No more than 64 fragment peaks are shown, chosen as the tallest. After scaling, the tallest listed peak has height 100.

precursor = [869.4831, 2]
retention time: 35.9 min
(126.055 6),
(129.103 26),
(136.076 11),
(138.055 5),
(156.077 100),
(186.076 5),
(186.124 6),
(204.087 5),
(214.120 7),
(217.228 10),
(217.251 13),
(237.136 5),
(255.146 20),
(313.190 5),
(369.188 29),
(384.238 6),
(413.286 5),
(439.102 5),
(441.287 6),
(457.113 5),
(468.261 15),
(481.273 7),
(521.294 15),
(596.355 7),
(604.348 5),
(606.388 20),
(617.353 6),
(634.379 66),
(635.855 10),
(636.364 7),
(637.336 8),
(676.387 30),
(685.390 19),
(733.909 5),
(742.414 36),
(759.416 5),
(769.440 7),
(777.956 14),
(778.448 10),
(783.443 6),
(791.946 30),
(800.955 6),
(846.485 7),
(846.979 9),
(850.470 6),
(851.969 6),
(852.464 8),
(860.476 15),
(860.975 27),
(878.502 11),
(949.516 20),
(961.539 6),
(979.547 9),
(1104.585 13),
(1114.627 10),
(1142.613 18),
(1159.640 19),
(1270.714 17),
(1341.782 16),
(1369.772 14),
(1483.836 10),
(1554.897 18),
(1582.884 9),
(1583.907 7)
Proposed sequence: RLNHLPFTYKVNVH (0.99)
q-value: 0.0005 | Species: Hermetia illucens | Neutral mass: 1736.952 Da | Order not fixed by the main ion series: R1-N3, P6-F7
Peak labels:
y1	156.077
y2	255.146
y3	369.188
y4	468.261
y5	596.355
y6	759.416
y9	1104.585
b3	384.238
b4	521.294
b5	634.379
b7	878.502
b8	979.547
b9	1142.613
b10	1270.714
b10^2	635.855
b11	1369.772
b11^2	685.390
b12	1483.836
b12^2	742.414
b13	1582.884
b13^2	791.946
y2-H2O	237.136
b5-NH3	617.353
b8-H2O	961.539
b8-H2O^2	481.273
b11-H2O^2	676.387
b12-NH3^2	733.909
b13-NH3^2	783.443
a5	606.388
a11	1341.782
a13	1554.897
prec-NH3^2	860.975
int. VN-CO	186.124
int. VN	214.120
int. VNV	313.190
int. PFTYK	637.336
Y immonium	136.076

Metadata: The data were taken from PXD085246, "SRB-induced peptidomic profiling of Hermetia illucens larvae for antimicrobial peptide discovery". The sample derives from Hermetia illucens. Recorded for this sample: material: whole larvae; time: fifth-instar larvae, 24 h after challenge; treatment: untreated control; extract: 8 M urea lysate, ultrafiltration filtrate (peptides). Which protease was used? None; the peptides were measured undigested. These are HCD spectra acquired on Q Exactive HF-X.